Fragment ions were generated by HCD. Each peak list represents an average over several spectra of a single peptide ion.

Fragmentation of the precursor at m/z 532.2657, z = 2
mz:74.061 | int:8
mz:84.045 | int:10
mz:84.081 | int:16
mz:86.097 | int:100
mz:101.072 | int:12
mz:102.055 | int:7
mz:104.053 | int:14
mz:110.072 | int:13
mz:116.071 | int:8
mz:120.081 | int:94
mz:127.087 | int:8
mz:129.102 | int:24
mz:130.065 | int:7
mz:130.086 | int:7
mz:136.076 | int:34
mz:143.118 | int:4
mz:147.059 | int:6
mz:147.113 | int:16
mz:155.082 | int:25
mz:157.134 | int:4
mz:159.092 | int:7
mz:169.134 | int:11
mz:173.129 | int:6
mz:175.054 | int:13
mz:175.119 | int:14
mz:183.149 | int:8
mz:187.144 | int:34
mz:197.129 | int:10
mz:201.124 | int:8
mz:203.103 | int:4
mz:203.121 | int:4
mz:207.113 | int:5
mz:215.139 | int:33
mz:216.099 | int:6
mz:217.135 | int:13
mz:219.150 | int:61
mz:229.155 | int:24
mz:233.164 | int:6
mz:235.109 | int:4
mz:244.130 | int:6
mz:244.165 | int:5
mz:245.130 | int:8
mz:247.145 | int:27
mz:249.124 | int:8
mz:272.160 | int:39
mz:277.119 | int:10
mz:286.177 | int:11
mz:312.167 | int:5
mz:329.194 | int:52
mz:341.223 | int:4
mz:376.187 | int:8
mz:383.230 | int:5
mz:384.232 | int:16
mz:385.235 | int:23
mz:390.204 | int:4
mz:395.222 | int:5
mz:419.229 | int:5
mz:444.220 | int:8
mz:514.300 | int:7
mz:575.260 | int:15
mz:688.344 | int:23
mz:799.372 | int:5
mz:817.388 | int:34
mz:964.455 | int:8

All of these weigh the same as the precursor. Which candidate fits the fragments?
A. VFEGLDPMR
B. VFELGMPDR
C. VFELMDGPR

The answer is C. Ion types: b and y; matched: 6 for A, 7 for B and 9 for C.

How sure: confident, 99%
Annotation:
ion	m/z
L/I immonium	86.097
F immonium	120.081
a2	219.150
y3	329.194
y7	817.388
b2	247.145
GP internal	155.082
y6	688.344
y5	575.260
y1	175.119
M immonium	104.053
LM-CO internal	217.135
FE internal	277.119
E-H2O immonium	84.045
b3	376.187
y4	444.220
y8	964.455
LM internal	245.130
GP-CO internal	127.087
FE-CO internal	249.124
E immonium	102.055
y3-NH3	312.167
y7-H2O	799.372
FEL internal	390.204